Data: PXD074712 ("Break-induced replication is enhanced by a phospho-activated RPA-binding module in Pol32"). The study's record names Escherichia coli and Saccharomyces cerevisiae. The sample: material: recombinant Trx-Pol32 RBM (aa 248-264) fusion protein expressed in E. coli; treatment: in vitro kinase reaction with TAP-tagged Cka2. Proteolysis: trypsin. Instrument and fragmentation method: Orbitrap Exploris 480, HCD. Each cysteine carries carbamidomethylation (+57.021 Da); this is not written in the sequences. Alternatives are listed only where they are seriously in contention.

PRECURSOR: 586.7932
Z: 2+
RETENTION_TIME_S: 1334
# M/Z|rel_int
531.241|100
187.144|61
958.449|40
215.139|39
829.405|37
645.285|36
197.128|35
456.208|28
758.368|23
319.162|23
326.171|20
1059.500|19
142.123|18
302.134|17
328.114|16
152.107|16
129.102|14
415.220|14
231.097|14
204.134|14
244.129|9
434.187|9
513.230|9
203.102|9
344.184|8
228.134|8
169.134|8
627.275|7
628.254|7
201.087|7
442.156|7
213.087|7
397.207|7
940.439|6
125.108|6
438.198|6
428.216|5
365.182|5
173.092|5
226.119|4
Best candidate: LTEALNPN[+0.9840]DKG
Confidence in the match: 0.99
Molecular formula: C49H81N13O20; Theoretical neutral mass: 1171.5721 Da; Bond coverage: 9 of 10; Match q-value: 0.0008; Protein: Bifunctional uridylyltransferase/uridylyl-removing enzyme (glnD, Q8X8Y6); Residues: 880-890; Protein's organism: Escherichia coli; Residues the ladder does not order: K10-G11
Peak identities: 173.092: int(EA-CO); 187.144: a2; 197.128: b2-H2O; 201.087: int(EA); 203.102: int(TE-CO); 204.134: y2; 213.087: int(PN[+0.9840]); 215.139: b2; 228.134: int(LN); 231.097: int(TE); 244.129: int(DK); 302.134: y3-NH3; 319.162: y3; 326.171: b3-H2O; 328.114: int(PN[+0.9840]D); 344.184: b3; 397.207: b4-H2O; 415.220: b4; 428.216: int(EALN); 434.187: y4; 442.156: int(NPN[+0.9840]D); 456.208: int(PN[+0.9840]DK); 513.230: y5-H2O; 531.241: y5; 627.275: y6-H2O; 628.254: y6-NH3; 645.285: y6; 758.368: y7; 829.405: y8; 940.439: y9-H2O; 958.449: y9; 1059.500: y10